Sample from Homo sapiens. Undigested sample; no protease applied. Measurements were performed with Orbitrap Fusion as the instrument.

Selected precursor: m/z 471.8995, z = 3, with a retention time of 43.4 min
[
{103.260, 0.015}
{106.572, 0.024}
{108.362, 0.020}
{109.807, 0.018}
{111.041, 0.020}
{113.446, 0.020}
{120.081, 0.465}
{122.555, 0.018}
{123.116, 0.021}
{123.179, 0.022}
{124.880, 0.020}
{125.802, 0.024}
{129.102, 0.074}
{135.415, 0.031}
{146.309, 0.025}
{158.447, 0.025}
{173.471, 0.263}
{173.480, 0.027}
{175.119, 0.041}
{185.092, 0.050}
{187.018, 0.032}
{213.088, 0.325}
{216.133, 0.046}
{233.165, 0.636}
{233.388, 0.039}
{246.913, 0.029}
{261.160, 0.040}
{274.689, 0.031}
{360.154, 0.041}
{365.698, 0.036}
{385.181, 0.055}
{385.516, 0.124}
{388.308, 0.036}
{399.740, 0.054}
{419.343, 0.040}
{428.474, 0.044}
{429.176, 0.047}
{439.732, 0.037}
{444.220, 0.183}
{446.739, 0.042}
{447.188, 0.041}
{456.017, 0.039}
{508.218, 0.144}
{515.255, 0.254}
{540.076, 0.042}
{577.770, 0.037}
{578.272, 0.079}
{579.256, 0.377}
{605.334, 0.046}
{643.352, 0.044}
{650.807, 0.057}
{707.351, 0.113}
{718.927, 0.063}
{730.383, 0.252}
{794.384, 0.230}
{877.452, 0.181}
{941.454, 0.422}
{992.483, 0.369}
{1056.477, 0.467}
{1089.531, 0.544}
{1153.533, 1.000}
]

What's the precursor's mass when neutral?
First m/z − 1.00728, then × 3: 1412.677 Da.

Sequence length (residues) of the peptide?
Its length is 12 residues.

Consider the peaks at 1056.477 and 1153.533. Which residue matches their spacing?
The step is 97.056; proline (P) has residue mass 97.053 and matches it.

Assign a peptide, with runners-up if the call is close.
IFPDFSKAGM(ox)ER, probability 0.99

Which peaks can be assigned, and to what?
{"y1": 175.119, "y4": 508.218, "y5": 579.256, "y7": 794.384, "y8": 941.454, "y9": 1056.477, "y10": 1153.533, "y10(3+)": 385.181, "y11(2+)": 650.807, "b2": 261.160, "y4-CH4SO": 444.220, "y5-CH4SO": 515.255, "y6-CH4SO": 643.352, "y7-CH4SO": 730.383, "y8-CH4SO": 877.452, "y9-CH4SO": 992.483, "y10-CH4SO": 1089.531, "a2": 233.165, "precursor(2+)": 707.351, "internal PD-CO": 185.092, "internal PD": 213.088, "internal SK": 216.133, "internal FPD": 360.154, "internal PDFS": 447.188, "imm F": 120.081}